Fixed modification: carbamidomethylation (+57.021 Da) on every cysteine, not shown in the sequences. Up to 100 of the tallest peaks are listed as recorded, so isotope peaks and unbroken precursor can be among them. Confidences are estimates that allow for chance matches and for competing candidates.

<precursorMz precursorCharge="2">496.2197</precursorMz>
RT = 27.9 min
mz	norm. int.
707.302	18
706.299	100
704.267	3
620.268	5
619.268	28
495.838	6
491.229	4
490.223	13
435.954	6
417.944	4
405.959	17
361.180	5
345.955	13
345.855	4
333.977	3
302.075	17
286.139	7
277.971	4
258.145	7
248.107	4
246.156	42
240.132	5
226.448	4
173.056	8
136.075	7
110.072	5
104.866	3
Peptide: DGLSEEDAR
Confidence in the match: 0.99
Close rivals: none close
Calculated mass: 990.4254 Da; Bonds covered: 6 of 8; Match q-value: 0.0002; Neutral mass: 990.425 Da
Identified fragments: 173.056 = b2, 246.156 = y2, 258.145 = a3, 286.139 = b3, 361.180 = y3, 490.223 = y4, 491.229 = y4 M+1, 619.268 = y5, 620.268 = y5 M+1, 706.299 = y6, 707.302 = y6 M+1

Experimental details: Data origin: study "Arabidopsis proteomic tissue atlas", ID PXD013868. The sample material stems from Arabidopsis thaliana. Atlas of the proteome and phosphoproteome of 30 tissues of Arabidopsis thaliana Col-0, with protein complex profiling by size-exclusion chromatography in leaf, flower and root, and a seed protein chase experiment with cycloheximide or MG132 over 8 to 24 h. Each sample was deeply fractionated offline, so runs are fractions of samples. The sample: strain: Columbia-0; genotype: wild type. The sample was digested using trypsin. Setup: Q Exactive HF, HCD.